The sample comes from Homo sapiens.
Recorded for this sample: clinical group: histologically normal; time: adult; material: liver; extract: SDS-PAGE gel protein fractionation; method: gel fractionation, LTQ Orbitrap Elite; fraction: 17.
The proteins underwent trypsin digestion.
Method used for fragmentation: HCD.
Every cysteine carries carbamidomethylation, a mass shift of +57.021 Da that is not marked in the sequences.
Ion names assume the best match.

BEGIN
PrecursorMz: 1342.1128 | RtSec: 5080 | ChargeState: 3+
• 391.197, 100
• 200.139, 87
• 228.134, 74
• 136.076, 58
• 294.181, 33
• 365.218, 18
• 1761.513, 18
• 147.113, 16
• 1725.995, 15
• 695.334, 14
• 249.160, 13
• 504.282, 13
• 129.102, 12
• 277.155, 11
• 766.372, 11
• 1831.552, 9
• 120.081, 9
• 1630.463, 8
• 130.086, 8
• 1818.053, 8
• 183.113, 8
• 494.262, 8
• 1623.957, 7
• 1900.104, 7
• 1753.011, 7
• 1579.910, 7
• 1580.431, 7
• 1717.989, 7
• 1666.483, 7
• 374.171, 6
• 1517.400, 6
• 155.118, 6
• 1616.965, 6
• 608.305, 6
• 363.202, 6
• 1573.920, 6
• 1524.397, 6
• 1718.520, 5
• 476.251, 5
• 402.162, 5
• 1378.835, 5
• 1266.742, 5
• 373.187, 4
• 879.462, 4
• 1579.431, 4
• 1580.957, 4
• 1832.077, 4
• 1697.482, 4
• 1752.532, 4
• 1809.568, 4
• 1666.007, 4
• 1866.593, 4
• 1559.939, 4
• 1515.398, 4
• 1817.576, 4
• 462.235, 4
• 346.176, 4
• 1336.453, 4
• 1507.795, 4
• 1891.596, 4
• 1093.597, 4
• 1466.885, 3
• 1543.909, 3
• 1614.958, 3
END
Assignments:
ion	m/z
y1 +K	147.11
y2 +F	294.18
y3 +A	365.22
y3²⁺	183.11
y4 +E	494.26
y5 +N	608.31
y6 +S	695.33
y7 +A	766.37
y8 +L	879.46
y10 +TL	1093.60
b2 +NL	228.13
b3 +Y	391.20
b4 +I	504.28
y1-H2O	129.10
y1-NH3	130.09
y2-NH3	277.16
y4-H2O	476.25
b3-H2O	373.19
b3-NH3	374.17
a2	200.14
a3	363.20
int ASNE	402.16
immonium F	120.08
immonium Y	136.08
Putative peptide: NLYIAGFSLLLSFLLRRLVTLISQQATLLASNEAFK (high)
Calculated mass: 4023.2925 Da; Error: +6.0 ppm; Stretches of unproven order: N1-L2, A5-A26, T27-L28